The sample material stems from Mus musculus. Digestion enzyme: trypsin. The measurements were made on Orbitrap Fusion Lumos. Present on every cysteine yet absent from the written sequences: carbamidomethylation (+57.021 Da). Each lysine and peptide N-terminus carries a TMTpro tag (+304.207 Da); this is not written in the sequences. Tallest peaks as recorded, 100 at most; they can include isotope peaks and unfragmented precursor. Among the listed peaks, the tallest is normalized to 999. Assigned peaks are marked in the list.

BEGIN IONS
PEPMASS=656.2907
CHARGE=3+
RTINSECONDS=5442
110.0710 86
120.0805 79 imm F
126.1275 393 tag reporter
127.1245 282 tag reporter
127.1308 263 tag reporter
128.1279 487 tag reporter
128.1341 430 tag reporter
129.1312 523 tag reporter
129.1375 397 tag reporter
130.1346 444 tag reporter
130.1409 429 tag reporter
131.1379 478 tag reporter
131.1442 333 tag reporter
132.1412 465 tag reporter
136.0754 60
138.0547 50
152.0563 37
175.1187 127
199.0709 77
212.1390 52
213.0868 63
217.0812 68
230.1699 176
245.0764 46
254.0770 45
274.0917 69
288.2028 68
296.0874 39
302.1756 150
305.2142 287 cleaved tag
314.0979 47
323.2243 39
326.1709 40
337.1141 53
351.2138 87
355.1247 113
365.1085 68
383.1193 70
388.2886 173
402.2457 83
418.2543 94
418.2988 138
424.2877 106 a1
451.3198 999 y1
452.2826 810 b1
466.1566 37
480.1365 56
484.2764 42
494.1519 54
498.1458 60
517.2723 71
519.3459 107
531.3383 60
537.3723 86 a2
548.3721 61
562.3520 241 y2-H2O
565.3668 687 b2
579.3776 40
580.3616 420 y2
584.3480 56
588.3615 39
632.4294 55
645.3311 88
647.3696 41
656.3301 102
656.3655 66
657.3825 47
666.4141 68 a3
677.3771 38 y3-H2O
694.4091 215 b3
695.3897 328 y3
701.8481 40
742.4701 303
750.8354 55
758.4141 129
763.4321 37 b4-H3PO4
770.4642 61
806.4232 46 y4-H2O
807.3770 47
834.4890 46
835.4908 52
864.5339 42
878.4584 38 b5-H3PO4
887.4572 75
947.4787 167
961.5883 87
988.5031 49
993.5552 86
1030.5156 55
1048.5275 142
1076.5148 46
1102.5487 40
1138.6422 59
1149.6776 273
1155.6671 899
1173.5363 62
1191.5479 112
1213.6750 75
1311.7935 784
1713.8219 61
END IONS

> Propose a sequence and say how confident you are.
FLES[Phospho]DS[Phospho]EDEK
Match confidence: 0.99

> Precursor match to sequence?
The calculated m/z is 656.2908, so the error is -0.2 ppm.

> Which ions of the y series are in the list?
y1, y2 and y3.

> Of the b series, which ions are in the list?
b1, b2 and b3.